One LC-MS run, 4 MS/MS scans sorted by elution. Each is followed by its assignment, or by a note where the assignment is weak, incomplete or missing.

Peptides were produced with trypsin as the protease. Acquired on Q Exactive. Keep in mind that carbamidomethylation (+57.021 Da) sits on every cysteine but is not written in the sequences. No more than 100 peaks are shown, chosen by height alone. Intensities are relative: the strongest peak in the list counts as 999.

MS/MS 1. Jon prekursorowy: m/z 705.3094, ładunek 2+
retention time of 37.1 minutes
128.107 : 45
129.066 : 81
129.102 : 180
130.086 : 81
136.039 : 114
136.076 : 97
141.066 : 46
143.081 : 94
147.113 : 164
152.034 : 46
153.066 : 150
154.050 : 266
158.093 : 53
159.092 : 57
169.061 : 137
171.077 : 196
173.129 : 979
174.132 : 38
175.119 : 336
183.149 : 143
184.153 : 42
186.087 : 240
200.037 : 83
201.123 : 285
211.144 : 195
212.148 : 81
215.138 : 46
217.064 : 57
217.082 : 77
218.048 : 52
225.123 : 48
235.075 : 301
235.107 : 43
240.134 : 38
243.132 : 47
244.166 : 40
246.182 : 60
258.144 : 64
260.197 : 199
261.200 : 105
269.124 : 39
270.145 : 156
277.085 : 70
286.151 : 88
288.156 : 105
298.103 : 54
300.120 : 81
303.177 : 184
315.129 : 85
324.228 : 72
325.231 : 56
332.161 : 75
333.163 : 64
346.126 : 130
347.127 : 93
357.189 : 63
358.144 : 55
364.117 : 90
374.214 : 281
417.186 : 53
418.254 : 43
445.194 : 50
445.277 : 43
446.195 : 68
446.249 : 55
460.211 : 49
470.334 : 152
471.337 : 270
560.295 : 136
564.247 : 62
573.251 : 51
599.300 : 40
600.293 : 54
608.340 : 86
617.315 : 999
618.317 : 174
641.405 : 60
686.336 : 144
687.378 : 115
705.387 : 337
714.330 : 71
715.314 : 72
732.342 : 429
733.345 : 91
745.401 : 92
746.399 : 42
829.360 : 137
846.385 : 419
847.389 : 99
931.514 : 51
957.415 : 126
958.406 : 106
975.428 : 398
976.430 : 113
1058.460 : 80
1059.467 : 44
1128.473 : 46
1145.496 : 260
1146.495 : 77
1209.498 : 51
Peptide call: SLSM[+15.9949]ENN[+0.9840]GWAQR
Reliability: 0.99
Runners-up: none
Precursor mass error: +0.1 ppm | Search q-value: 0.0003
Fragment ions:
| m/z | ion |
|---|---|
| 158.09 | y1-NH3 |
| 159.09 | W immonium |
| 173.13 | a2 |
| 174.13 | a2 isotope |
| 175.12 | y1 |
| 201.12 | b2 |
| 217.06 | internal SM[+15.9949]-H2O |
| 235.08 | internal SM[+15.9949] |
| 270.15 | b3-H2O |
| 277.09 | internal M[+15.9949]E |
| 286.15 | y2-NH3 |
| 288.16 | b3 |
| 303.18 | y2 |
| 357.19 | y3-NH3 |
| 364.12 | internal SM[+15.9949]E |
| 374.21 | y3 |
| 560.30 | y4 |
| 600.29 | y5-NH3 |
| 617.32 | y5 |
| 618.32 | y5 isotope |
| 715.31 | y6-NH3 |
| 732.34 | y6 |
| 733.35 | y6 isotope |
| 829.36 | y7-NH3 |
| 846.39 | y7 |
| 847.39 | y7 isotope |
| 957.42 | y8-H2O |
| 958.41 | y8-NH3 |
| 975.43 | y8 |
| 976.43 | y8 isotope |
| 1058.46 | y9-CH4SO |
| 1059.47 | y9-CH4SO isotope |
| 1145.50 | y10-CH4SO |
| 1146.50 | y10-CH4SO isotope |
| 1209.50 | y10 |

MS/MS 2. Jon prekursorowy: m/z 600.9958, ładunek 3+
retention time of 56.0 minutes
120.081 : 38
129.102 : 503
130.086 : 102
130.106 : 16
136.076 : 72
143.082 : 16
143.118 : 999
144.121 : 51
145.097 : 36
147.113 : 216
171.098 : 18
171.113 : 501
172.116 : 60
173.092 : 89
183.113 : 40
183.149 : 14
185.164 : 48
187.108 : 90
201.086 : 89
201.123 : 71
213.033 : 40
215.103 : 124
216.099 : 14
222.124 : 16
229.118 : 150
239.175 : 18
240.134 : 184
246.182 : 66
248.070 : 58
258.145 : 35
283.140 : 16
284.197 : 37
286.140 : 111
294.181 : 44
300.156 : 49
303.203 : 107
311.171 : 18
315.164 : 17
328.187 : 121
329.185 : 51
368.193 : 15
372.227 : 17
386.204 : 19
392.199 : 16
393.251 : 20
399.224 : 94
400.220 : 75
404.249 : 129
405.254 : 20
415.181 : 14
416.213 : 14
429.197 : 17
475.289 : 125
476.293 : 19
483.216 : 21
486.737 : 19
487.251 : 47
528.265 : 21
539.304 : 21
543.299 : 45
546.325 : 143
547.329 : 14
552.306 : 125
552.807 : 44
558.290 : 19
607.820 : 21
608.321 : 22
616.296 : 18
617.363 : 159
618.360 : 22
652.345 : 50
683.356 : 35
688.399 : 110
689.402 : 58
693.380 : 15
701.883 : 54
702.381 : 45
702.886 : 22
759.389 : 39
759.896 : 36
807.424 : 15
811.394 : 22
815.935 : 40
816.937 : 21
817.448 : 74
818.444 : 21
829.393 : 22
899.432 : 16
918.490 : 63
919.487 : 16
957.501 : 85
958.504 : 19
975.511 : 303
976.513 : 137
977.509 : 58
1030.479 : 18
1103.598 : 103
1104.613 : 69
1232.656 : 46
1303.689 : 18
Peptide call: AVLDVAEKGTEAAAATGVK
Reliability: 0.75
Runners-up: none
Fragment ions:
| m/z | ion |
|---|---|
| 129.10 | y1-H2O |
| 130.09 | y1-NH3 |
| 130.11 | y1-H2O isotope |
| 143.08 | internal AA |
| 143.12 | a2 |
| 144.12 | a2 isotope |
| 145.10 | internal AT-CO |
| 147.11 | y1 |
| 171.11 | b2 |
| 172.12 | b2 isotope |
| 173.09 | internal AT |
| 187.11 | internal DV-CO |
| 201.09 | internal AE |
| 201.12 | internal LD-CO |
| 215.10 | internal DV |
| 229.12 | internal LD |
| 240.13 | internal EK-H2O |
| 246.18 | y2 |
| 258.15 | internal EK |
| 284.20 | b3 |
| 286.14 | internal DVA |
| 300.16 | internal VAE |
| 303.20 | y3 |
| 311.17 | internal AEK-H2O |
| 315.16 | internal EKG |
| 328.19 | internal VLD |
| 329.19 | internal AEK |
| 386.20 | internal AEKG |
| 399.22 | b4 |
| 400.22 | y9-H2O 2+ |
| 404.25 | y4 |
| 405.25 | y4 isotope |
| 415.18 | internal DVAE |
| 416.21 | internal EKGT |
| 475.29 | y5 |
| 476.29 | y5 isotope |
| 543.30 | y12-H2O 2+ |
| 546.33 | y6 |
| 547.33 | y6 isotope |
| 552.31 | y12 2+ |
| 552.81 | y12 2+ isotope |
| 607.82 | y13-H2O 2+ |
| 608.32 | y13-NH3 2+ |
| 617.36 | y7 |
| 618.36 | y7 isotope |
| 652.35 | y14 2+ |
| 688.40 | y8 |
| 689.40 | y8 isotope |
| 701.88 | y15 2+ |
| 702.38 | y15 2+ isotope |
| 702.89 | y15 2+ 2nd isotope |
| 759.39 | y16 2+ |
| 759.90 | y16 2+ isotope |
| 807.42 | y17-NH3 2+ |
| 815.94 | y17 2+ |
| 817.45 | y9 |
| 818.44 | y9 isotope |
| 918.49 | y10 |
| 919.49 | y10 isotope |
| 957.50 | y11-H2O |
| 958.50 | y11-H2O isotope |
| 975.51 | y11 |
| 976.51 | y11 isotope |
| 977.51 | y11 2nd isotope |
| 1103.60 | y12 |
| 1232.66 | y13 |
| 1303.69 | y14 |

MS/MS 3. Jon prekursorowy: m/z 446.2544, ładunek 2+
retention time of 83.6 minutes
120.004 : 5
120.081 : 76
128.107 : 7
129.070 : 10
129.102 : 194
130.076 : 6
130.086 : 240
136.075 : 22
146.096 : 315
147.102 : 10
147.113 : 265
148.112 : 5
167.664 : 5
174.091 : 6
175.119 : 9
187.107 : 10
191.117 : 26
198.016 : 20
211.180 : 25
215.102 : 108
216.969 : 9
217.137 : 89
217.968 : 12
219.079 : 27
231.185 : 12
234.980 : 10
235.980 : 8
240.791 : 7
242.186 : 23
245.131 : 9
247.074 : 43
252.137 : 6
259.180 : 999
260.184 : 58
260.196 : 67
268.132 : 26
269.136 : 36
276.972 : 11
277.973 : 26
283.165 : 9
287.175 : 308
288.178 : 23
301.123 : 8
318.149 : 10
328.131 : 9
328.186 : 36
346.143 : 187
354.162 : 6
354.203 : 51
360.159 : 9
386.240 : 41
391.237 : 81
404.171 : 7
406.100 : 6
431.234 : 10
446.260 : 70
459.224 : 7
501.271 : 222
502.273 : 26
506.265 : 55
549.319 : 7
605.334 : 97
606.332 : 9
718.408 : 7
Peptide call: [+26.0157]-FIVDMIK
Reliability: 0.90
Runners-up: none
Precursor mass error: +0.8 ppm | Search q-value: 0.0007
Fragment ions:
| m/z | ion |
|---|---|
| 120.08 | F immonium |
| 129.10 | y1-H2O |
| 130.09 | y1-NH3 |
| 146.10 | a1 |
| 147.10 | a1 isotope |
| 147.11 | y1 |
| 174.09 | b1 |
| 187.11 | internal VD-CO |
| 215.10 | internal VD |
| 217.14 | internal MI-CO |
| 219.08 | internal DM-CO |
| 242.19 | y2-H2O |
| 245.13 | internal MI |
| 247.07 | internal DM |
| 259.18 | a2 |
| 260.18 | a2 isotope |
| 260.20 | y2 |
| 287.18 | b2 |
| 288.18 | b2 isotope |
| 328.19 | internal IVD |
| 346.14 | internal VDM |
| 360.16 | internal DMI |
| 386.24 | b3 |
| 391.24 | y3 |
| 459.22 | internal IVDM |
| 501.27 | b4 |
| 502.27 | b4 isotope |
| 506.27 | y4 |
| 605.33 | y5 |
| 606.33 | y5 isotope |
| 718.41 | y6 |

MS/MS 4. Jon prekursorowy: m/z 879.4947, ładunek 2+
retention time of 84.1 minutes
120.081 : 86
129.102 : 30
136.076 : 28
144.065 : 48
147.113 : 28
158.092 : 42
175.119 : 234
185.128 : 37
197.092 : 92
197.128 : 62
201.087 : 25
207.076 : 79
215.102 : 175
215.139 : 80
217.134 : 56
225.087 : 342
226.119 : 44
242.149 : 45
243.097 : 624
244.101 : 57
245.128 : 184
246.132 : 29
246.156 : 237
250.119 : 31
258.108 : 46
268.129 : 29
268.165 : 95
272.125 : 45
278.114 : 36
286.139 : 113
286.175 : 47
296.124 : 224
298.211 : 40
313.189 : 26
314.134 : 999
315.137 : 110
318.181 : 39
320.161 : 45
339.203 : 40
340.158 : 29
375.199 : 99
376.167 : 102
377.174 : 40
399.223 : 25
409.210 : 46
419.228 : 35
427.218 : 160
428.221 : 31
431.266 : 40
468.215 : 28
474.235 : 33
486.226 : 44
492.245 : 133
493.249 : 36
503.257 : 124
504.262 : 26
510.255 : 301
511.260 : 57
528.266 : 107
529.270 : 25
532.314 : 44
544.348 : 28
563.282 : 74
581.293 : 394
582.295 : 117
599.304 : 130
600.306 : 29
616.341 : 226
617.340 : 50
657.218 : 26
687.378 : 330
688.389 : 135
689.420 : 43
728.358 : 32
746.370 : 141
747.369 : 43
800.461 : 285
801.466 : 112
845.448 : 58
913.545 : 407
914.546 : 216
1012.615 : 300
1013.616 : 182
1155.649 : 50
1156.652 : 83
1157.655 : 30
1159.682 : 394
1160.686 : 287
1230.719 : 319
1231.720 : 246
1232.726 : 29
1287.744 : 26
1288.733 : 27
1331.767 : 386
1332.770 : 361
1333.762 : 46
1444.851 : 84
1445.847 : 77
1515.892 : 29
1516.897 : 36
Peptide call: [+42.0106]-EAALTAFVLIALQEAR
Reliability: 0.85
Runners-up: none
Precursor mass error: +1.4 ppm | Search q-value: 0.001
Fragment ions:
| m/z | ion |
|---|---|
| 120.08 | F immonium |
| 144.07 | a1 |
| 158.09 | y1-NH3 |
| 175.12 | y1 |
| 185.13 | internal AL |
| 197.13 | internal LT-H2O |
| 201.09 | internal EA |
| 215.10 | a2 |
| 215.14 | internal LT |
| 225.09 | b2-H2O |
| 242.15 | internal LQ |
| 243.10 | b2 |
| 244.10 | b2 isotope |
| 246.16 | y2 |
| 258.11 | internal QE |
| 268.17 | internal ALT-H2O |
| 286.14 | a3 |
| 286.18 | internal ALT |
| 296.12 | b3-H2O |
| 298.21 | internal LIA |
| 313.19 | internal ALQ |
| 314.13 | b3 |
| 315.14 | b3 isotope |
| 318.18 | internal AFV |
| 320.16 | internal TAF |
| 375.20 | y3 |
| 399.22 | a4 |
| 409.21 | b4-H2O |
| 419.23 | internal TAFV |
| 427.22 | b4 |
| 428.22 | b4 isotope |
| 431.27 | internal AFVL |
| 486.23 | y4-NH3 |
| 503.26 | y4 |
| 504.26 | y4 isotope |
| 510.26 | b5-H2O |
| 511.26 | b5-H2O isotope |
| 528.27 | b5 |
| 529.27 | b5 isotope |
| 581.29 | b6-H2O |
| 582.30 | b6-H2O isotope |
| 599.30 | b6 |
| 600.31 | b6 isotope |
| 616.34 | y5 |
| 617.34 | y5 isotope |
| 687.38 | y6 |
| 728.36 | b7-H2O |
| 746.37 | b7 |
| 747.37 | b7 isotope |
| 800.46 | y7 |
| 801.47 | y7 isotope |
| 913.55 | y8 |
| 914.55 | y8 isotope |
| 1012.62 | y9 |
| 1013.62 | y9 isotope |
| 1159.68 | y10 |
| 1160.69 | y10 isotope |
| 1230.72 | y11 |
| 1231.72 | y11 isotope |
| 1232.73 | y11 2nd isotope |
| 1331.77 | y12 |
| 1332.77 | y12 isotope |
| 1333.76 | y12 2nd isotope |
| 1444.85 | y13 |
| 1445.85 | y13 isotope |
| 1515.89 | y14 |
| 1516.90 | y14 isotope |